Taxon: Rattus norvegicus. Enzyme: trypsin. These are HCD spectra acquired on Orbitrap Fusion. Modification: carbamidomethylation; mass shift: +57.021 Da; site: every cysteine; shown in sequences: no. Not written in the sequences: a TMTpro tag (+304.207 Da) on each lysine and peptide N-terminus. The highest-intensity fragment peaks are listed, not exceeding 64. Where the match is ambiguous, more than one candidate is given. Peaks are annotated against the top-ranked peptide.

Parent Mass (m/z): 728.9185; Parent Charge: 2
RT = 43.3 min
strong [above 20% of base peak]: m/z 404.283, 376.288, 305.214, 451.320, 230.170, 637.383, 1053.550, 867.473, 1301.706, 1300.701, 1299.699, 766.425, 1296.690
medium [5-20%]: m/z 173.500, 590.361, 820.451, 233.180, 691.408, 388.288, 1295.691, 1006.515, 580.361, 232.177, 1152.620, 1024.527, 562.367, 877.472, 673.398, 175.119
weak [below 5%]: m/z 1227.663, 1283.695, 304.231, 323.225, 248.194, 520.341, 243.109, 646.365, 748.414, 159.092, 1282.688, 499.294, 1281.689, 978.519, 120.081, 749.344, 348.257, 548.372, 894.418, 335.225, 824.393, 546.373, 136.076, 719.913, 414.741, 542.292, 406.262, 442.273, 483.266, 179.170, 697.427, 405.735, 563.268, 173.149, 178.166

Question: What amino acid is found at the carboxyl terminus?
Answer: K, that is, lysine.

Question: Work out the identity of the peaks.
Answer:
m/z 451.320: y1
m/z 580.361: y2
m/z 637.383: y3
m/z 766.425: y4
m/z 867.473: y5
m/z 1053.550: y6
m/z 404.283: b1
m/z 590.361: b2
m/z 691.408: b3
m/z 820.451: b4
m/z 877.472: b5
m/z 1006.515: b6
m/z 748.414: y4-H2O
m/z 673.398: b3-H2O
m/z 376.288: a1
m/z 562.367: a2
m/z 978.519: a6
m/z 719.913: prec-H2O++
m/z 159.092: immonium W
m/z 305.214: cleaved tag

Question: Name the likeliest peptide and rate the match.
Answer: VWTEGEK
Reliability: 0.99

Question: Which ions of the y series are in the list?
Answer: y1, y2, y3, y4, y5 and y6.

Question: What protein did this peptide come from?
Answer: Teneurin transmembrane protein 1 (Tenm1, A0ABK0LR19), residues 2711 to 2717.

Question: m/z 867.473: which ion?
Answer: It is y5 at m/z 867.473: the last 5 residues (TEGEK), charge 1+.